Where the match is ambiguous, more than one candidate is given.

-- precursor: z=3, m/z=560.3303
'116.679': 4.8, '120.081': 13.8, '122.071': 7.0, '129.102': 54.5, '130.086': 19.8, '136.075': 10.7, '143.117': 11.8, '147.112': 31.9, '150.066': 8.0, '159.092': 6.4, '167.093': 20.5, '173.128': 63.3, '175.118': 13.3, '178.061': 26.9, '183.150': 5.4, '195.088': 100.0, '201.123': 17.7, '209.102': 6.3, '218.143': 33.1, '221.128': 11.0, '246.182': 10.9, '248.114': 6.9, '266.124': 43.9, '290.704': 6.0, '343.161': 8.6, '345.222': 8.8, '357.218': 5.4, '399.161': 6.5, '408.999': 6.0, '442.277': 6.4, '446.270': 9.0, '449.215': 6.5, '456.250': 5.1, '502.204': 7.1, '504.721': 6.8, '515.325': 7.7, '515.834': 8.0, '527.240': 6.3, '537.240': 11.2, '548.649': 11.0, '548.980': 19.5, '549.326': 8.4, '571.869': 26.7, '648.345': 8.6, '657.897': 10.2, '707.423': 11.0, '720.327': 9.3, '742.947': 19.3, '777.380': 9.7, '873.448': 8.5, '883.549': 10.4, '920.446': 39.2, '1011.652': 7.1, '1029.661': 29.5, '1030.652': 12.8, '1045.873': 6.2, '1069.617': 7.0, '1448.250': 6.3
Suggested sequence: GHAVGDIPGVRFKVVK
Reliability: firm, 99%
Theoretical neutral mass: 1677.9679 Da
Mass error: +0.7 ppm
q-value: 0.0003
Organism: Mus musculus
Observed mass: 1677.969 Da
Order taken from the database: G1-H2, G5-D6, P8-K13
Fragment ions: imm F 120.081; y1-H2O 129.102; y1-NH3 130.086; y1 147.112; a2 167.093; y3++ 173.128; b2 195.088; HA internal 209.102; y2 246.182; b3-H2O 248.114; b3 266.124; AVGD internal 343.161; y9++ 515.325; b6 537.240; y10++ 571.869; y12++ 657.897; y13++ 707.423; y14++ 742.947; y9 1029.661

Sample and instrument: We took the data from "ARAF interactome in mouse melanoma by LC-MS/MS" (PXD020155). The analysed material came from Mus musculus. Sample conditions: strain: NRAS-mutated mouse melanoma cells; material: cultured melanoma cells; medium: HAM F-12 with 10% fetal bovine serum; extract: anti-ARAF immunoprecipitation, on-bead tryptic digest. Proteolytic enzyme: trypsin. Spectra from Q Exactive HF-X, fragmentation method HCD.